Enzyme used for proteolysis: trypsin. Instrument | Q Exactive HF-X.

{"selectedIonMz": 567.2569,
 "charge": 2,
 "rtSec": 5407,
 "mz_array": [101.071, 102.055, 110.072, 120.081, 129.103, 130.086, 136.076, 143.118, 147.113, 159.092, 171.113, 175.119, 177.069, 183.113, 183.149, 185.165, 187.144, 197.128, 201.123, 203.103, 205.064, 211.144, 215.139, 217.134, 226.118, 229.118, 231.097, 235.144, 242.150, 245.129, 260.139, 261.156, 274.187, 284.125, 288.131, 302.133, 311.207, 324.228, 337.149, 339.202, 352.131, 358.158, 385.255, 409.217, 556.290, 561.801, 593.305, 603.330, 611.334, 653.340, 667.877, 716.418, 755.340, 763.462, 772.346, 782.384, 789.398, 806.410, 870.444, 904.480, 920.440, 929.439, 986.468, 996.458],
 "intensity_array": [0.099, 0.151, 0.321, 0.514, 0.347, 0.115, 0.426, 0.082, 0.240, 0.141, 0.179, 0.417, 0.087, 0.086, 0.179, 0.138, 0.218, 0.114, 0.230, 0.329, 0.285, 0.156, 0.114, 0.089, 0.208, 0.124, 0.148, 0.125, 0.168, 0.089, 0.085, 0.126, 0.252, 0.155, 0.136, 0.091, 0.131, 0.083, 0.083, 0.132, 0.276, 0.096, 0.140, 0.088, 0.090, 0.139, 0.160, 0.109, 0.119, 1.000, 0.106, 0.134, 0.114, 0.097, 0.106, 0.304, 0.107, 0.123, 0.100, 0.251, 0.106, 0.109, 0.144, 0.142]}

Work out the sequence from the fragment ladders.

Precursor m/z 567.2569 at 2+ works out to 1132.499 Da neutral mass.

y-ion ladder, read starting at the C-terminus, from H2O plus a proton (19.018):
y1 175.119: +156.101 = R
y3 409.217: +234.098 = a gap that may be A + Y, or F + S, or H + P (this step gives no order)
y4 556.290: +147.073 = F
y5 653.340: +97.050 = P
y6 782.384: +129.044 = E
y7 929.439: +147.055 = F
y8 986.468: +57.029 = G
End of the y ladder to MH+: 147.04 = M(+15.99)

b ions in order from the N-terminus, measured from a proton (1.007):
b2 205.064: +204.057 = a gap that may be G + M(+15.99) (this step gives no order)
b3 352.131: +147.067 = F

That gives M(+15.99)GFEPF[gap 234.098]R; these steps do not settle the rest.

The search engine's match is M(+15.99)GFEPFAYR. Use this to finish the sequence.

234.098 Da is AY, whose residues add up to 234.100.
Peptide mass: 1132.501 Da (calculated).

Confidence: 0.99
Assignments:
102.06: imm(E)
120.08: imm(F)
136.08: imm(Y)
175.12: y1
177.07: a2
205.06: b2
352.13: b3
409.22: y3
556.29: y4
653.34: y5
782.38: y6
929.44: y7
986.47: y8